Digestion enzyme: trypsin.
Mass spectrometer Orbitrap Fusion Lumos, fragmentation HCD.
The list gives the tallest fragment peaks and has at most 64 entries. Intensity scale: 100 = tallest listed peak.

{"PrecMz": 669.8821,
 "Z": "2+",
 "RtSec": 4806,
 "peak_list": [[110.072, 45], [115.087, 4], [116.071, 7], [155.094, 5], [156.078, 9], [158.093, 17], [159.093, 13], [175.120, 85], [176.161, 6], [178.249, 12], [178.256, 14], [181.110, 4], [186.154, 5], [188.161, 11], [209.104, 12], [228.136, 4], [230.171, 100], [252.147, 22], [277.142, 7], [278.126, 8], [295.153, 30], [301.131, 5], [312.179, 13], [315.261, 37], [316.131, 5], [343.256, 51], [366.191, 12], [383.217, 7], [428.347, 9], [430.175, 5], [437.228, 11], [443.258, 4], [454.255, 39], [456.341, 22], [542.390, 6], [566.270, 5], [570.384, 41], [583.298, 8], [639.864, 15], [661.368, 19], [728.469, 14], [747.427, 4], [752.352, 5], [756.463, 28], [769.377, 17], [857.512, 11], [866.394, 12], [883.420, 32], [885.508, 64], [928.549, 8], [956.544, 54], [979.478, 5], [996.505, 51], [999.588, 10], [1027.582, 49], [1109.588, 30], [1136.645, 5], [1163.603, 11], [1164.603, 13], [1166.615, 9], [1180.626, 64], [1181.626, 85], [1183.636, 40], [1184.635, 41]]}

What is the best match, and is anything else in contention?
[+229.1629]-LLNWEAAHR
Confidence in the match: 99%
Next best: none in contention

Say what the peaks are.
Imm-H (110.072) | y(1)-NH3 (158.093) | Imm-W (159.093) | y(1) (175.120) | internal AH-CO (181.110) | internal AH (209.104) | internal LN (228.136) | intact tag (230.171) | y(2)-NH3 (295.153) | internal NW (301.131) | y(2) (312.179) | a(1) (315.261) | internal WE (316.131) | b(1) (343.256) | y(3)-NH3 (366.191) | y(3) (383.217) | a(2) (428.347) | internal NWE (430.175) | y(4)-NH3 (437.228) | y(4) (454.255) | b(2) (456.341) | a(3) (542.390) | y(5)-NH3 (566.270) | b(3) (570.384) | y(5) (583.298) | precursor-NH3++ (661.368) | a(4) (728.469) | y(6)-NH3 (752.352) | b(4) (756.463) | y(6) (769.377) | a(5) (857.512) | y(7)-NH3 (866.394) | y(7) (883.420) | b(5) (885.508) | a(6) (928.549) | b(6) (956.544) | y(8)-NH3 (979.478) | y(8) (996.505) | a(7) (999.588) | b(7) (1027.582)

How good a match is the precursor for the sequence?
With a calculated m/z of 669.8776, the error comes to +6.7 ppm.

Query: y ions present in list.
y1, y2, y3, y4, y5, y6, y7 and y8.

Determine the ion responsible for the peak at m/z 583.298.
The ion observed at m/z 583.298 is y(5). It represents the last 5 residues (EAAHR), charge 1+.

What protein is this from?
Methylated-DNA--protein-cysteine methyltransferase (Dhaf_1333, B8G271), residues 381 to 389.